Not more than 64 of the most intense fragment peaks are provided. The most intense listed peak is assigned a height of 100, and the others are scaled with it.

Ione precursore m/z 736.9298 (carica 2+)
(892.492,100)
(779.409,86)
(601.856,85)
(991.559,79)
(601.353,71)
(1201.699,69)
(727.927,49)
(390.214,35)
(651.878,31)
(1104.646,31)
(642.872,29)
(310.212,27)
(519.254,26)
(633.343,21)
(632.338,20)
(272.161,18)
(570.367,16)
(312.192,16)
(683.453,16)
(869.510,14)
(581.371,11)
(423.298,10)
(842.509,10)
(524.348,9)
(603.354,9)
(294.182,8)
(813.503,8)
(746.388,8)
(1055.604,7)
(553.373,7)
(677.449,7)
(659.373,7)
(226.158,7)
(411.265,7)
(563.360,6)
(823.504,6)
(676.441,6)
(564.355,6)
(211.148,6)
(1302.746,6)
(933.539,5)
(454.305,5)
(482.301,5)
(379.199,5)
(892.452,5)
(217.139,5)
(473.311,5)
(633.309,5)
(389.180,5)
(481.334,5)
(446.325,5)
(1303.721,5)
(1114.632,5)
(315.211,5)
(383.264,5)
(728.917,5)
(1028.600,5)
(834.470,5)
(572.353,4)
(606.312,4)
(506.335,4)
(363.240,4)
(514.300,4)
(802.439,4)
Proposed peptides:
  GLTPLVIFVE(me)GWK	about even
Precursor neutral mass: 1471.845 Da
Peak identities:
390.214 → y3+
632.338 → y5+
779.409 → y6+
892.492 → y7+
991.559 → y8+
1104.646 → y9+
1201.699 → y10+
601.353 → y10++
1302.746 → y11+
651.878 → y11++
272.161 → b3+
482.301 → b5+
581.371 → b6+
642.872 → y11-H2O++
563.360 → b6-H2O+
676.441 → b7-H2O+
823.504 → b8-H2O+
454.305 → a5+
553.373 → a6+
727.927 → prec-H2O++
294.182 → int LTP-H2O
310.212 → int PLV
312.192 → int LTP
423.298 → int PLVI
473.311 → int LVIF
570.367 → int PLVIF
601.856 → y10++ isotope

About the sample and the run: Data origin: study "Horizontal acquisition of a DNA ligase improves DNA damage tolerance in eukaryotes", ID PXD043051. Sample from Adineta vaga. Proteolysis: trypsin. Data acquired on timsTOF Pro.